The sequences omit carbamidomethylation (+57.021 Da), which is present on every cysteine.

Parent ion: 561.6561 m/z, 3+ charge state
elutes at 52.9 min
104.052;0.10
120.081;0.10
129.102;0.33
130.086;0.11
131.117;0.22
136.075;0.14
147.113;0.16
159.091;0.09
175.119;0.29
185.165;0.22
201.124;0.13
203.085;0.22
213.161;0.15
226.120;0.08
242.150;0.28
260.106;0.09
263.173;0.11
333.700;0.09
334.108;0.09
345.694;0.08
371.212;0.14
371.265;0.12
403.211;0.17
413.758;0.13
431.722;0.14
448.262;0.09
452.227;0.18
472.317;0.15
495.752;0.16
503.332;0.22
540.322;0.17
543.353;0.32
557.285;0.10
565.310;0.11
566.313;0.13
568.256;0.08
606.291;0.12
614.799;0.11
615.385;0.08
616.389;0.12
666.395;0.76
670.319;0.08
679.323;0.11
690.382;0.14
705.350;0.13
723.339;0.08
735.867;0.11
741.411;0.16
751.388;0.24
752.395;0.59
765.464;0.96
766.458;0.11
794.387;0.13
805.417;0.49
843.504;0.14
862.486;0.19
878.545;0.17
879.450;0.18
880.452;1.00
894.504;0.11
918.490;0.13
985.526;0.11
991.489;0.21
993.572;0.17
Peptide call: K[+42.0470]TVTAM[+15.9949]DIVYSLKR
Reliability: tentative, 60%
Assigned peaks: 104.052 (immonium M), 136.075 (immonium Y), 175.119 (y1), 263.173 (b5-H2O 2+), 333.700 (y5 2+), 334.108 (AM[+15.9949]D internal), 345.694 (b6 2+), 371.265 (b3), 403.211 (b7 2+), 472.317 (b4), 503.332 (y4), 540.322 (precursor-CH4SO 3+), 543.353 (b5), 666.395 (y5), 690.382 (b6), 741.411 (b7-CH4SO), 765.464 (y6), 805.417 (b7), 878.545 (y7), 918.490 (b8), 993.572 (y8)

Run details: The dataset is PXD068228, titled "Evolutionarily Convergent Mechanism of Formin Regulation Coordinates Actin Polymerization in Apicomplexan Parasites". The sample was sourced from Toxoplasma gondii ME49. Sample conditions: strain: ME49; extract: in-gel tryptic digest. Proteins were proteolysed with trypsin. Tandem mass spectra were obtained on Orbitrap Eclipse.